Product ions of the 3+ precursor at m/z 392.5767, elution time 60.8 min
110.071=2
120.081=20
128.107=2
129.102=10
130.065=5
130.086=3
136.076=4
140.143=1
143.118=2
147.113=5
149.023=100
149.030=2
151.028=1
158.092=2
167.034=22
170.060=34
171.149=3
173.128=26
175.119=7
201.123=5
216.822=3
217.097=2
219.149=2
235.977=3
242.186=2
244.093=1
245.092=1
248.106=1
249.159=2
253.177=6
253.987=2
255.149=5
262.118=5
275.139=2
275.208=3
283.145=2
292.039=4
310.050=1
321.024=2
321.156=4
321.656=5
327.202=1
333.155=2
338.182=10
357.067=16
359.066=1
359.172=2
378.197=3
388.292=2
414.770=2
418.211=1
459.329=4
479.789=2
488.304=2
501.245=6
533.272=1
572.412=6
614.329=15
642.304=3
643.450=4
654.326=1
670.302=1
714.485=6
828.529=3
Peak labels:
147.113 y1 +K
275.208 y2 +K
388.292 y3 +L
459.329 y4 +A
572.412 y5 +L
643.450 y6 +A
714.485 y7 +A
828.529 y8 +N
414.770 y8(2+)
488.304 y9(2+) +F
201.123 b2 +TV
533.272 b5 +FNA
129.102 y1-18
130.086 y1-17
479.789 y9-17(2+)
173.128 a2
327.202 AALA internal
333.155 FNA internal
120.081 imm F
Candidate: TVFNAALALKK [99%]
PTMs: none; Molecular formula: C55H94N14O14; Mass error: +0.7 ppm; Backbone bonds with an ion: 9 of 10; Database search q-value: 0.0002; Taxon: Phaffia rhodozyma; Precursor neutral mass: 1174.708 Da; Residues whose order the peaks leave open: T1-V2

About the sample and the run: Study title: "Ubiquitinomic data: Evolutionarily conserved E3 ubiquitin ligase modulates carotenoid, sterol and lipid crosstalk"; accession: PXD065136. Sample organism: Phaffia rhodozyma. Experimental condition: strain: CBS 6938; genotype: wild type; material: cells; time: 12 h culture; extract: K-ε-GG ubiquitin remnant peptide enrichment. Protease: trypsin. Instrument: Q Exactive HF-X, HCD.